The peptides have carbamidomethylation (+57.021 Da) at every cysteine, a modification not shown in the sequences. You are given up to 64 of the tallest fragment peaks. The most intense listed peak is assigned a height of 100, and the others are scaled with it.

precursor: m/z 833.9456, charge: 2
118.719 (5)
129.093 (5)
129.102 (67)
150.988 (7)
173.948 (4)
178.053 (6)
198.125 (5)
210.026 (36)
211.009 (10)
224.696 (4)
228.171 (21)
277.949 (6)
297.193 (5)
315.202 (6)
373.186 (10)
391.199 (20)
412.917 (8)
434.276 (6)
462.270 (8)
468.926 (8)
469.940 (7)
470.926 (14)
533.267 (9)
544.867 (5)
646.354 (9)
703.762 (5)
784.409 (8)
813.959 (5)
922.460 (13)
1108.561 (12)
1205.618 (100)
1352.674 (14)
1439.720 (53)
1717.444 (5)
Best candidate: VKSFPSVFELSSPSR
Conf.: confident
Modifications: none | Formula: C76H119N19O23 | Monoisotopic mass: 1665.8726 Da | Intensity explained: 52% | Cleavages seen: 8 of 14 | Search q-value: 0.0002
Explained peaks:
b2: 228.171
b3-H2O: 297.193
b3: 315.202
a4: 434.276
b4: 462.270
y5: 533.267
b6: 646.354
y14(2+): 784.409
y8: 922.460
y10: 1108.561
y11: 1205.618
y12: 1352.674
y13: 1439.720

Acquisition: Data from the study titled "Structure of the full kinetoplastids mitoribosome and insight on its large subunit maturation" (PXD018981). The study's record names Leishmania tarentolae and Trypanosoma cruzi cruzi. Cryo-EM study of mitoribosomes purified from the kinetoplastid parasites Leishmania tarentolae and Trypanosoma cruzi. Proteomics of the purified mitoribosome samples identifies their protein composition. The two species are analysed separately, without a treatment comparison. Proteolytic enzyme: trypsin. Instrument | Q Exactive.